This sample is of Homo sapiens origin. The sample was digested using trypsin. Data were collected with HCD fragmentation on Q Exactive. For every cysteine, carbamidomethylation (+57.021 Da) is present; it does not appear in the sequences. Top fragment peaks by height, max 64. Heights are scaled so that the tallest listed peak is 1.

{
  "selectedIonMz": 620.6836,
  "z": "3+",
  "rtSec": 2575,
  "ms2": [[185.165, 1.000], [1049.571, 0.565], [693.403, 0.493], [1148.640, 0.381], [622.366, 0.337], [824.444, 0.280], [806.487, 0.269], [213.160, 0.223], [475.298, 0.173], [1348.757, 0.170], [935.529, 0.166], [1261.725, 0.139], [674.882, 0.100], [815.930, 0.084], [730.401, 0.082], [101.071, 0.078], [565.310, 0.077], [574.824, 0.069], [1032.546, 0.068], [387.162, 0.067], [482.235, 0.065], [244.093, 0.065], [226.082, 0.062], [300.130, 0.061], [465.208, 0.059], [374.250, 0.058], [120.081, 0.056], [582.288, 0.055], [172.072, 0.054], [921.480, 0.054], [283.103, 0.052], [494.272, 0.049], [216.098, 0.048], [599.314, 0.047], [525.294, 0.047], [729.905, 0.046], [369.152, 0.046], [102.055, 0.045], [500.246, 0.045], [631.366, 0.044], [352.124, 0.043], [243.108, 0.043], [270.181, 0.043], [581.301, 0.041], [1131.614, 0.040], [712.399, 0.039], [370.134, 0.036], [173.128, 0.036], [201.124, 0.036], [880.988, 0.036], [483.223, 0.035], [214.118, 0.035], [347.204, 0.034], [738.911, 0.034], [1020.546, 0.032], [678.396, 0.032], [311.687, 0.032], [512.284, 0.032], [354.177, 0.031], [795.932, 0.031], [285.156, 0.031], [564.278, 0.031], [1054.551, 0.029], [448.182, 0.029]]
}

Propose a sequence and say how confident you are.
VIGNQSLVNELAFTARK
Reliability: 99%
Other possibilities: none in contention

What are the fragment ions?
[(101.071, "imm(Q)"), (102.055, "imm(E)"), (120.081, "imm(F)"), (172.072, "GN internal"), (173.128, "SL-CO internal"), (185.165, "a(2)"), (201.124, "SL internal"), (213.160, "b(2)"), (214.118, "VN internal"), (216.098, "QS internal"), (226.082, "NE-H2O internal"), (243.108, "NQ internal"), (244.093, "NE internal"), (270.181, "b(3)"), (285.156, "IGN internal"), (300.130, "GNQ internal"), (311.687, "y(5)^2+"), (347.204, "y(6)^2+"), (374.250, "y(3)"), (387.162, "GNQS internal"), (475.298, "y(4)"), (494.272, "b(5)-H2O"), (512.284, "b(5)"), (525.294, "y(9)^2+"), (574.824, "y(10)^2+"), (581.301, "b(6)-H2O"), (582.288, "b(6)-NH3"), (599.314, "b(6)"), (622.366, "y(5)"), (631.366, "y(11)^2+"), (674.882, "y(12)^2+"), (693.403, "y(6)"), (712.399, "b(7)"), (729.905, "y(13)-H2O^2+"), (730.401, "y(13)-NH3^2+"), (738.911, "y(13)^2+"), (795.932, "y(14)^2+"), (806.487, "y(7)"), (815.930, "y(15)-NH3^2+"), (824.444, "y(15)^2+"), (880.988, "y(16)^2+"), (935.529, "y(8)"), (1032.546, "y(9)-NH3"), (1049.571, "y(9)"), (1054.551, "b(10)"), (1131.614, "y(10)-NH3"), (1148.640, "y(10)"), (1261.725, "y(11)"), (1348.757, "y(12)")]

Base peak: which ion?
Identity of m/z 185.165: a(2) - the first 2 residues (VI), charge 1+, minus CO.

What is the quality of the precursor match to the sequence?
Calculated m/z: 620.6828; error: +1.3 ppm.